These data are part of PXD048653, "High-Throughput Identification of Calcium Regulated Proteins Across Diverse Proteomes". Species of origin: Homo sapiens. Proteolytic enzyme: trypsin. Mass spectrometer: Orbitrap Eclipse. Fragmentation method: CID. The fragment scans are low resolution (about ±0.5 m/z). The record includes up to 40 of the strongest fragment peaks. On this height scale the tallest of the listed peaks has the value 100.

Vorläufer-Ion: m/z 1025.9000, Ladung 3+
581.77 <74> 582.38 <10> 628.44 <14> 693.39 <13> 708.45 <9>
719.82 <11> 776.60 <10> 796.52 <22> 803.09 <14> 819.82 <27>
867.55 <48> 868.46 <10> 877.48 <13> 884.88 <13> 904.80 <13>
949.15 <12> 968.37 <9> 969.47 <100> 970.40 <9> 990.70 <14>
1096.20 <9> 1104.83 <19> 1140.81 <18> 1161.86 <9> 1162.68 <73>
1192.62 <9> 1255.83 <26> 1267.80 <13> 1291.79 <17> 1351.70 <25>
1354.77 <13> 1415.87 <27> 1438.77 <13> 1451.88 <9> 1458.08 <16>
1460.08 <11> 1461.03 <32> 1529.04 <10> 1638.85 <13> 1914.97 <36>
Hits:
- [TMTpro]-SVSAFAPIC[Carbamidomethyl]NPVLC[Carbamidomethyl]PW[Dioxidation]GK[TMTpro]K[TMTpro] (low, 40%)
Fragment matches:
y5: 1255.83
y5^2: 628.44
y6: 1415.87
y6^2: 708.45
y7: 1529.04
y14^2: 1140.81
b5: 796.52
b6: 867.55
b10: 1351.70
b6+i: 868.46